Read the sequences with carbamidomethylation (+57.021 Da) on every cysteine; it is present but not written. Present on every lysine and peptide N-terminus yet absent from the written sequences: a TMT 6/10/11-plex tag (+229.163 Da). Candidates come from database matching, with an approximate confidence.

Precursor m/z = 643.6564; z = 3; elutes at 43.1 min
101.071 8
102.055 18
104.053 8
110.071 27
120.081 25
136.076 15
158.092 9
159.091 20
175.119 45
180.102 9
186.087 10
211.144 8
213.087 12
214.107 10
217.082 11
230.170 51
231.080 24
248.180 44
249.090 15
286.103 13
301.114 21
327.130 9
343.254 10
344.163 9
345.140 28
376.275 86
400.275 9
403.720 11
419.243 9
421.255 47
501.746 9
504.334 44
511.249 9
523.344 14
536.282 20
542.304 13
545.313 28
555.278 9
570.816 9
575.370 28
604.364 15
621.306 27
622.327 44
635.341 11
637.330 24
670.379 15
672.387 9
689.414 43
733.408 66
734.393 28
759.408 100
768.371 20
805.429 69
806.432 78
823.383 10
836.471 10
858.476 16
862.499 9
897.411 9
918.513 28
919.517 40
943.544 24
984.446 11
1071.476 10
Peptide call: ISDVDVSSEMTN[Deamidated]FVR
P(correct): 99%
Modifications: deamidation on N12 | Elemental formula: C79[13C]4H134N19[15N]O30S | Error: +3.8 ppm | Explained intensity: 30% | Neutral mass: 1927.947 Da
Labelled peaks:
imm. E	102.055
imm. M	104.053
imm. F	120.081
y1-NH3+	158.092
y1+	175.119
whole tag	230.170
b1+	343.254
y3+	421.255
y4+	536.282
b3+	545.313
y5+	637.330
b5+	759.408
y6+	768.371
b6+	858.476
y7+	897.411
y8+	984.446
y9+	1071.476

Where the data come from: Organism(s): Oceanidesulfovibrio marinus. Experimental condition: run type: fraction series; strain: CS1; material: cells. Digestion enzyme: trypsin. Acquisition details: instrument Q Exactive Plus, fragmentation HCD.